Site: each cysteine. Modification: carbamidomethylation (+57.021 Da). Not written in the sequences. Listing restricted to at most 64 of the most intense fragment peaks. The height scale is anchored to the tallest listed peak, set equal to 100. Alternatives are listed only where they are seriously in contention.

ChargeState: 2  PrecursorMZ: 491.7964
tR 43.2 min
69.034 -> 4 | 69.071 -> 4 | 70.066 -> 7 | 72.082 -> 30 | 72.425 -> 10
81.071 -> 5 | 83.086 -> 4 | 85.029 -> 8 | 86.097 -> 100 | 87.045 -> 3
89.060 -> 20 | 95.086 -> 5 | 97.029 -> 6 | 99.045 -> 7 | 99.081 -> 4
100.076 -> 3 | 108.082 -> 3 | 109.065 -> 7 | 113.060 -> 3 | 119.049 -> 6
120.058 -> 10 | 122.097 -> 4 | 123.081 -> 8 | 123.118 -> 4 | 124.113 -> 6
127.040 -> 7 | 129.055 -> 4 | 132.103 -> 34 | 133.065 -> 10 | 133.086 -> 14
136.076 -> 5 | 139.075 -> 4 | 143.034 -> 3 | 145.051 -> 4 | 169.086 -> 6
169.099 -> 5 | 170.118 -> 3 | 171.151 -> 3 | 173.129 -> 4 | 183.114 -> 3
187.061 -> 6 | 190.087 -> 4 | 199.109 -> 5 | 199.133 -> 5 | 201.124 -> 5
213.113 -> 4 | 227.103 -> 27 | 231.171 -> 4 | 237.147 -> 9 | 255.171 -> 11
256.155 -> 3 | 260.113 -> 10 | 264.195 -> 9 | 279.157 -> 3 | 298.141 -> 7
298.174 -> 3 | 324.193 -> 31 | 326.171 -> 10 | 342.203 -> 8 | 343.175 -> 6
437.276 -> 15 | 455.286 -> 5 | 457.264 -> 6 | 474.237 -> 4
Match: (+27.99)-IISLAPEVL
Assignment confidence: fairly confident, 90%
PTMs: formylation on the N-terminus
Formula: C46H79N9O14
Calculated monoisotopic mass: 981.5746 Da
Mass error: +3.7 ppm
Cleavages seen: 6 of 8
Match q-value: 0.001
Observed mass: 981.578 Da
Order not fixed by the main ion series: I1-I2, P6-E7
Fragment assignments:
| m/z | ion |
|---|---|
| 70.066 | immonium P |
| 72.082 | immonium V |
| 86.097 | immonium L/I |
| 132.103 | y1 |
| 169.099 | internal AP |
| 173.129 | internal IS-CO |
| 183.114 | internal IS-H2O |
| 199.109 | internal PE-CO |
| 201.124 | internal IS |
| 227.103 | internal PE |
| 231.171 | y2 |
| 255.171 | b2 |
| 298.141 | internal APE |
| 324.193 | b3-H2O |
| 326.171 | internal PEV |
| 342.203 | b3 |
| 437.276 | b4-H2O |
| 455.286 | b4 |
| 457.264 | y4 |

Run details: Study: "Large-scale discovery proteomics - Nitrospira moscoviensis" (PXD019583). Sample organism: Nitrospira moscoviensis. Sample conditions: strain: M-1; genome: NZ_CP011801.1; material: cells; medium: NOB mineral salts medium with nitrite; setting: membrane bioreactor, steady state; extract: membrane protein fraction (DDM solubilised). Cleavage enzyme: trypsin. Note that the instrument was Q Exactive.